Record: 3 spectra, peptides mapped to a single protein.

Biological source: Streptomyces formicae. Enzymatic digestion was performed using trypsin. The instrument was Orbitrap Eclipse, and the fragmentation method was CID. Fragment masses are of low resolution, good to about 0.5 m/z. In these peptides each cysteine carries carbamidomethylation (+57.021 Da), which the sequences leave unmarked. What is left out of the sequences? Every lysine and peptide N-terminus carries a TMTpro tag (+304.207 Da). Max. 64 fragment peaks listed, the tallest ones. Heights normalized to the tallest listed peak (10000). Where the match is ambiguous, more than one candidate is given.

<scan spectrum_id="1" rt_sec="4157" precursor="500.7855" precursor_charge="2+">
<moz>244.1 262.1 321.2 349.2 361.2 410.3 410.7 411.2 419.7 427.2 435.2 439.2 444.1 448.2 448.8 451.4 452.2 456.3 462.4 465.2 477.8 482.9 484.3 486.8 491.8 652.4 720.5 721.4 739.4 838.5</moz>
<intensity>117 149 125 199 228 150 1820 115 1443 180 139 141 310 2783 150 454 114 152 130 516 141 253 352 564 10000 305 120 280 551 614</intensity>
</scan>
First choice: FTVSVGS
Chance of being right: 0.99
Assignments: {"y3": 262.1, "y5": 448.2, "precursor-H2O^2": 491.8, "b3": 652.4, "b4-H2O": 721.4, "b4": 739.4, "b5": 838.5}

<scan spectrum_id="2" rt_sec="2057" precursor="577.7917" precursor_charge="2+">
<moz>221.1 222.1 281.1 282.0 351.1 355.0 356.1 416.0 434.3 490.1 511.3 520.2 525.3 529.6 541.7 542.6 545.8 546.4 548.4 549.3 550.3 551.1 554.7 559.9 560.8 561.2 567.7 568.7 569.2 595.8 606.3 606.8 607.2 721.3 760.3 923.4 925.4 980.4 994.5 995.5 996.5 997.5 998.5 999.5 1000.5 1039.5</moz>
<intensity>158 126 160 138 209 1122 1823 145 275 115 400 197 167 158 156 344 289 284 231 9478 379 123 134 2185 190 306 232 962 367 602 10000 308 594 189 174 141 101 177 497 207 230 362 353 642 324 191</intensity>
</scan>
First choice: EDPNYGR
Chance of being right: 0.99
Assignments: {"b1": 434.3, "b2": 549.3, "b2+i": 550.3, "precursor-H2O^2": 568.7, "y5": 606.3}

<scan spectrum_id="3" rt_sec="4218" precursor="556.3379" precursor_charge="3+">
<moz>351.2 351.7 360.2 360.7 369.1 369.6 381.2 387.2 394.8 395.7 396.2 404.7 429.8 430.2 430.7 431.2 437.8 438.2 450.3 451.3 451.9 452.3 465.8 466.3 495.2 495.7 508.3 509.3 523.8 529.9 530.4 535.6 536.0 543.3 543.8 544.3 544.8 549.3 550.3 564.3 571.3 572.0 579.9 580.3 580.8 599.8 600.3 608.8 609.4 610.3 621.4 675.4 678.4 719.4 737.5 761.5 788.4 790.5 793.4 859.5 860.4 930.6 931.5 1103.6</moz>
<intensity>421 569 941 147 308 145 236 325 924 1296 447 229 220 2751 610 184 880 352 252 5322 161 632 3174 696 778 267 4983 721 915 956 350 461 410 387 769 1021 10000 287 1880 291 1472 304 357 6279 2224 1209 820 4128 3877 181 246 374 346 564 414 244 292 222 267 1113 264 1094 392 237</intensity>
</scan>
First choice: IAADLAAQTGK
Chance of being right: 0.99
Assignments: {"b5^2": 394.8, "y5-H2O^2": 395.7, "y5^2": 404.7, "b6^2": 430.2, "y1": 451.3, "b7^2": 465.8, "y2": 508.3, "y2+i": 509.3, "b8^2": 529.9, "precursor-H2O^3": 550.3, "b9-H2O^2": 571.3, "b9^2": 580.3, "b10-H2O^2": 599.8, "b10^2": 608.8, "y3": 609.4, "y3+i": 610.3, "b4": 675.4, "y4-H2O": 719.4, "y4": 737.5, "b5": 788.4, "y5-H2O": 790.5, "b6": 859.5, "b6+i": 860.4, "b7": 930.6, "b7+i": 931.5}

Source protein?
GH64 domain-containing protein (KY5_7068c, A0A291QKP8).

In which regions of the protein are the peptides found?
EDPNYGR (146-152), IAADLAAQTGK (204-214), FTVSVGS (406-412).

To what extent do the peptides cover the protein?
6% of the protein: 25 of 412 residues.